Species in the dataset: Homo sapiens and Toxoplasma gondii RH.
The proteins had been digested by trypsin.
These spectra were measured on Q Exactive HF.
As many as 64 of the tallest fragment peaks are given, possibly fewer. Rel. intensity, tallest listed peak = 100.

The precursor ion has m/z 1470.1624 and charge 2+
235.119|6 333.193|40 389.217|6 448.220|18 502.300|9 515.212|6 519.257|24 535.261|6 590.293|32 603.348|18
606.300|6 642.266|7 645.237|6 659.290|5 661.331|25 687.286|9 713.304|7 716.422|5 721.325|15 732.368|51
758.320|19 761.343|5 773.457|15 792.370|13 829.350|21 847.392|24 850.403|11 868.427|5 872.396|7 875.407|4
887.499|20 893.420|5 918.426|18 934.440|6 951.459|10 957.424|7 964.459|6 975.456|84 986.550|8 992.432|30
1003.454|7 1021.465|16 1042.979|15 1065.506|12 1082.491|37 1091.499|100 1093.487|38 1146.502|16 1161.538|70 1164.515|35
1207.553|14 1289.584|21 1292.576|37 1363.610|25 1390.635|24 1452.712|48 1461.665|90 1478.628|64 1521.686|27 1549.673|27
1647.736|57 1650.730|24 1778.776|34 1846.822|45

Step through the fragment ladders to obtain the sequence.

Given a precursor m/z of 1470.1624 and a charge of 2+, the neutral mass equals 2938.310 Da.

The y series is read from the C-terminus and starts from water plus a proton (19.018):
y2 333.193: +314.175 = perhaps K + W (order unknown)
y3 448.220: +115.027 = D
y4 519.257: +71.037 = A
y5 590.293: +71.036 = A
y6 661.331: +71.038 = A
y7 732.368: +71.037 = A
y8 847.392: +115.024 = D
y9 918.426: +71.034 = A
y10 975.456: +57.030 = G
y11 1161.538: +186.082 = W
y12 1289.584: +128.046 = Q
y13 1390.635: +101.051 = T
y14 1461.665: +71.030 = A
y ion 1647.736: +186.071 = perhaps W, or A + D, or E + G (order unknown)
y ion 1846.822: +199.086 = perhaps A + Q (order unknown)
From the last y ion to the intact peptide (MH+): 1092.50 = residues not identified by this step

The b-ion series, read from the N-terminus, with a start of 1.007 (one proton):
b ion 687.286: +686.279 = residues not identified by this step
b ion 758.320: +71.034 = A
b ion 992.432: +234.112 = perhaps A + Y, or F + S, or H + P (order unknown)
b ion 1093.487: +101.055 = T
b ion 1164.515: +71.028 = A
b ion 1292.576: +128.061 = Q
b ion 1363.610: +71.034 = A
b ion 1478.628: +115.018 = D
b ion 1549.673: +71.045 = A
b ion 1650.730: +101.057 = T
b ion 1778.776: +128.046 = Q

These steps get as far as <gap 686.279>A<gap 234.112>TAQADATQWGADAAAAD<gap 314.175>, leaving the gaps open.

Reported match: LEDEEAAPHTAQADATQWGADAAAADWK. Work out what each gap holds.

LEDEEA accounts for the 686.279 gap (calc. 686.276).
PH accounts for the 234.112 gap (calc. 234.112).
WK accounts for the 314.175 gap (calc. 314.174).
Calculated mass 2938.301 Da; observed 2938.310 Da.

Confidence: confident, 99%
Peak annotations: 235.119 int(PH), 333.193 y2, 448.220 y3, 519.257 y4, 535.261 int(PHTAQ), 590.293 y5, 606.300 int(PHTAQA), 659.290 a6, 661.331 y6, 687.286 b6, 732.368 y7, 758.320 b7, 847.392 y8, 918.426 y9, 975.456 y10, 992.432 b9, 1042.979 y20^2, 1082.491 y21-H2O^2, 1091.499 y21^2, 1093.487 b10, 1146.502 b11-H2O, 1161.538 y11, 1164.515 b11, 1289.584 y12, 1292.576 b12, 1363.610 b13, 1390.635 y13, 1461.665 y14, 1478.628 b14, 1521.686 a15, 1549.673 b15, 1647.736 y16, 1650.730 b16, 1778.776 b17, 1846.822 y18